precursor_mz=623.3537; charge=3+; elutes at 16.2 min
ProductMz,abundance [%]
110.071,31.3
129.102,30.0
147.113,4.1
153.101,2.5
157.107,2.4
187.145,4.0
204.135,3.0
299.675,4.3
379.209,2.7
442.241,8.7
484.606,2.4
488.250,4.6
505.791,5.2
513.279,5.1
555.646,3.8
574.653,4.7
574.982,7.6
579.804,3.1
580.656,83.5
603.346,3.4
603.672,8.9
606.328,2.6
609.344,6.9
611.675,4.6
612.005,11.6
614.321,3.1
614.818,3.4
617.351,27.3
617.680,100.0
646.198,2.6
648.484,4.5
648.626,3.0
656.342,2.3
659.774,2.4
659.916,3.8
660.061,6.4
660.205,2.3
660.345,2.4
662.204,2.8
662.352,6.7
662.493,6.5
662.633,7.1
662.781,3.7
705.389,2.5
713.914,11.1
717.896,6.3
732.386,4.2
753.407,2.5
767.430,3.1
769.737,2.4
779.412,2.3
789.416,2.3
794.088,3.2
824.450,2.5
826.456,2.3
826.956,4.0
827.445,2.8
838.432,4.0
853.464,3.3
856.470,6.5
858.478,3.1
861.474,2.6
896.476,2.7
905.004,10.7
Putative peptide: RVADRLIGEGRVEVNGK - 90%
Modified residues: none
Monoisotopic mass: 1867.0388 Da
Mass error: +0.3 ppm
Source protein: Pseudouridine synthase (Amuc_0242, B2UMD6)
Location: 29-45
Taxon: Akkermansia muciniphila
Precursor neutral mass: 1867.039 Da
Stretches of unproven order: V2-D4, L6-E9, G10-N15
Matched peaks: 129.102 -> y_1-H2O, 147.113 -> y_1, 204.135 -> y_2, 299.675 -> b_5^2+, 442.241 -> b_4, 505.791 -> b_9^2+, 603.346 -> b_11-H2O^2+, 617.351 -> precursor-H2O^3+, 617.680 -> precursor-NH3^3+, 713.914 -> y_13^2+, 717.896 -> b_13-NH3^2+, 767.430 -> b_14-NH3^2+, 824.450 -> b_15-NH3^2+, 856.470 -> y_16^2+, 858.478 -> y_8, 861.474 -> b_16^2+

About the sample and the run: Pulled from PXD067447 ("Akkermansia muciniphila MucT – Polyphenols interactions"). Sample organism: Akkermansia muciniphila ATCC BAA-835. Cell pellets lysed by sonication in Tris buffer, proteins reduced, alkylated and trypsin digested; peptides analysed by nanoLC-MS/MS on an nLC1000 with an Orbitrap Exploris 480. Sample details: strain: MucT (ATCC BAA-835); material: cells; medium: basal medium; treatment: vehicle control; time: 12 h. The proteins were cleaved with trypsin. Instrument: Orbitrap Exploris 480 (fragmentation by HCD).